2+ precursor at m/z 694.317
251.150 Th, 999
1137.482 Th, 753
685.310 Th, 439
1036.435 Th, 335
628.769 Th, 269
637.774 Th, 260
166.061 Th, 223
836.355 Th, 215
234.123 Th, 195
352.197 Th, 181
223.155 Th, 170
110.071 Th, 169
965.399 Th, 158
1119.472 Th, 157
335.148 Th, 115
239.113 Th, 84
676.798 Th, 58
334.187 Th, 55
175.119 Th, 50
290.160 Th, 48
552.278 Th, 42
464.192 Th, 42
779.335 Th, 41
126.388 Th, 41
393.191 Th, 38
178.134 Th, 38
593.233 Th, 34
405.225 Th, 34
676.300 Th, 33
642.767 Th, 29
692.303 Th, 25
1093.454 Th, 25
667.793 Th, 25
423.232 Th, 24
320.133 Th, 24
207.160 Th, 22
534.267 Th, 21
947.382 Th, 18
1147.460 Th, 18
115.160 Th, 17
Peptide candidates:
- LHTAEGSVEEC[Carbamidomethyl]R - 99%
Mods: carbamidomethylation on C11; Chemical formula: C55H90N18O22S; Calculated monoisotopic mass: 1386.6198 Da; Explained intensity: 85%; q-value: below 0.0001
Fragment assignments: 110.071 -> immonium H; 175.119 -> y1; 223.155 -> a2; 239.113 -> internal-HT; 251.150 -> b2; 334.187 -> b3-H2O; 335.148 -> y2; 352.197 -> b3; 405.225 -> b4-H2O; 423.232 -> b4; 464.192 -> y3; 534.267 -> b5-H2O; 552.278 -> b5; 593.233 -> y4; 628.769 -> y11-H2O++; 637.774 -> y11++; 685.310 -> precursor-H2O++; 692.303 -> y5; 779.335 -> y6; 836.355 -> y7; 947.382 -> y8-H2O; 965.399 -> y8; 1036.435 -> y9; 1119.472 -> y10-H2O; 1137.482 -> y10

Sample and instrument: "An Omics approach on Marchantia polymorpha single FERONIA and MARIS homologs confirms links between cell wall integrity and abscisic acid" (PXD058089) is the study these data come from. The specimen is from Marchantia polymorpha. Sample conditions: run type: fraction series; material: thallus with rhizoids; pooled conditions: Tak-1, Tak-2, Mpfer-1, Mpmri-1; extract: strong cation exchange fractionation; fraction: SCX fraction 8. Protease used: trypsin. Run on Q Exactive Plus, fragmented with HCD.